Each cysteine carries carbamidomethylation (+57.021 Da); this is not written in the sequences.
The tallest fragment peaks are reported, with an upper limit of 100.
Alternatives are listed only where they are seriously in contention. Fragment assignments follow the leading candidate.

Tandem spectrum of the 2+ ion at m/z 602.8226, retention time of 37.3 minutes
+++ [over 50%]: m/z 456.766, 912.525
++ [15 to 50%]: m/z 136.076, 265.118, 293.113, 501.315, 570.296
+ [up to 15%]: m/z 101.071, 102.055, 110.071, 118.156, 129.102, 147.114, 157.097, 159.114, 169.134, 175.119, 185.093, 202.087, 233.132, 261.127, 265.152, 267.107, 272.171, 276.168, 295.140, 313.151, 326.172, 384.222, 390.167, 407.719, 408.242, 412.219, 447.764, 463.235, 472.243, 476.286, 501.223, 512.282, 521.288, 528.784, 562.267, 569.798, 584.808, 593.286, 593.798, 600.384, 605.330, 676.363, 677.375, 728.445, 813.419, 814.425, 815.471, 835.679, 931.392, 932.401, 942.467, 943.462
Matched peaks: 175.119 y1 +R, 501.315 y4 +PTK, 600.384 y5 +V, 728.445 y6 +Q, 815.471 y7 +S, 408.242 y7^2, 912.525 y8 +P, 456.766 y8^2, 521.288 y9^2 +E, 293.113 b2 +YE, 390.167 b3 +P, 447.764 y8-H2O^2, 512.282 y9-H2O^2, 265.118 a2, 157.097 internal PS-CO, 185.093 internal PS, 295.140 internal PSQ-H2O, 313.151 internal PSQ, 412.219 internal PSQV, 101.071 Q immonium, 102.055 E immonium, 136.076 Y immonium
Match: YEPSQVPTKR
Confidence: firm
Calculated mass: 1203.6248 Da
Precursor mass error: +4.9 ppm
Explained intensity: 70%
Cleavages seen: 7 of 9
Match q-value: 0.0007
Precursor neutral mass: 1203.631 Da
Another precursor seems to contribute: M(+15.99)IEHAETLSR, charge 2, m/z 601.80; its peaks: 261.127 b2, 476.286 y4, 605.330 y5, 676.363 y6, 813.419 y7, 942.467 y8

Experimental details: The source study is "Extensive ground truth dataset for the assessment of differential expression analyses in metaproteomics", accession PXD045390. Proteins were subjected to digestion with trypsin. Fragmentation by HCD; spectra measured on Orbitrap Exploris 480.